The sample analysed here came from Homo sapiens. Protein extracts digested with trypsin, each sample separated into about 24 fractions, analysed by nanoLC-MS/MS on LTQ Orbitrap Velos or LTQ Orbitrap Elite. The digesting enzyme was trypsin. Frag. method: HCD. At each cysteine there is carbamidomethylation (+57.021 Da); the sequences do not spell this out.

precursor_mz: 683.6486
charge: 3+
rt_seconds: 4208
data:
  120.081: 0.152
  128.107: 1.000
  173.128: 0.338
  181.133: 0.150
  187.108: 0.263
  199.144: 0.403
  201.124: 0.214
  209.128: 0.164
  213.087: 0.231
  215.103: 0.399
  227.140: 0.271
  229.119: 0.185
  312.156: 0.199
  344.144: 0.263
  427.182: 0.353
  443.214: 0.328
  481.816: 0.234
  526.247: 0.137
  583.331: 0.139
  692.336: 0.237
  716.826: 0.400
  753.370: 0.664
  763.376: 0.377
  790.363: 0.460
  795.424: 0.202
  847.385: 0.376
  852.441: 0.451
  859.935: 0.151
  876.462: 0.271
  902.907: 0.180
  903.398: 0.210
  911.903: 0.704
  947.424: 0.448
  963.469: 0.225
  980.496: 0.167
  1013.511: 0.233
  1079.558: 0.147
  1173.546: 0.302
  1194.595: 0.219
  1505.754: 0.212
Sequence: (+42.01)-LAENFCVCHLATGDMLR
ID confidence: 99%
Modifications: acetylation on the N-terminus; Molecular formula: C86H137N25O27S3; Theoretical neutral mass: 2047.9278 Da; Matched intensity: 51%; From protein: Adenylate kinase 2, mitochondrial (AK2, P54819); Protein positions: 35-51; Observed mass: 2047.924 Da; Residues the ladder does not order: C6-V7, T12-R17
Assigned peaks:
692.336: y6
763.376: y7 +A
876.462: y8 +L
1013.511: y9 +H
1173.546: y10 +C
716.826: y12 2+ +CV
790.363: y13 2+ +F
847.385: y14 2+ +N
911.903: y15 2+ +E
947.424: y16 2+ +A
227.140: b2 +(+42.01)-LA
902.907: y15-H2O 2+
903.398: y15-NH3 2+
209.128: b2-H2O
128.107: a1
199.144: a2
120.081: imm. F